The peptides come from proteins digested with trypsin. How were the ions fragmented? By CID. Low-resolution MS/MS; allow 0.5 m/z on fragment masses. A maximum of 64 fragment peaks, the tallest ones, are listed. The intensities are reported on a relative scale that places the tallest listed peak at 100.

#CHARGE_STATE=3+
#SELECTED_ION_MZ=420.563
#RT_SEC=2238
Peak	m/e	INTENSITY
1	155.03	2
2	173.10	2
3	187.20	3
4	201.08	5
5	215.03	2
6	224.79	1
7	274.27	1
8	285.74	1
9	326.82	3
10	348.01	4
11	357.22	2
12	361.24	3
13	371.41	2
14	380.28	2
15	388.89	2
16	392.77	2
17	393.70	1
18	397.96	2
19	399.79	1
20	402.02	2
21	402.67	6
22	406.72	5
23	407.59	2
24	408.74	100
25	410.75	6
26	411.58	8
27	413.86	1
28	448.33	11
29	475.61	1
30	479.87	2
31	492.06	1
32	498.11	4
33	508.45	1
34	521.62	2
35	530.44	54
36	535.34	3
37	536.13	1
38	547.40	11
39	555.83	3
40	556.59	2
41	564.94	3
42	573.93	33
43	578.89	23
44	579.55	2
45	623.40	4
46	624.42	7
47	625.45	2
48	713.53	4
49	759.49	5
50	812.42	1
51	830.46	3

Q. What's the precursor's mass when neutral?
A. 1258.667 Da, which is the difference m/z − 1.00728 multiplied by 3.

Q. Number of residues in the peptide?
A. Length: 11 residues.

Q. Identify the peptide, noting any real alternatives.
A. LSTKAPDVSWR
Estimated probability: 99%

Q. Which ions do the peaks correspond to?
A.
- 201.08: b2
- 357.22: b7++
- 361.24: y2
- 448.33: y3
- 479.87: y8++
- 530.44: y9++
- 547.40: y4
- 564.94: y10-H2O++
- 573.93: y10++
- 713.53: b7
- 759.49: y6
- 830.46: y7

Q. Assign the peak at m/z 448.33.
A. The peak at m/z 448.33 is the ion y3, which here means the last 3 residues (SWR), charge 1+.

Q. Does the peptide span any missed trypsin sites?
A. missed=1; after K4.

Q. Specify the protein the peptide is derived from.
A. NADH dehydrogenase [ubiquinone] 1 alpha subcomplex subunit 4 (A0A8W8ND54), residues 49 to 59; number of other genes with the same peptide: 1.

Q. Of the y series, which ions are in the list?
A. y2, y3, y4, y6, y7, y8, y9 and y10.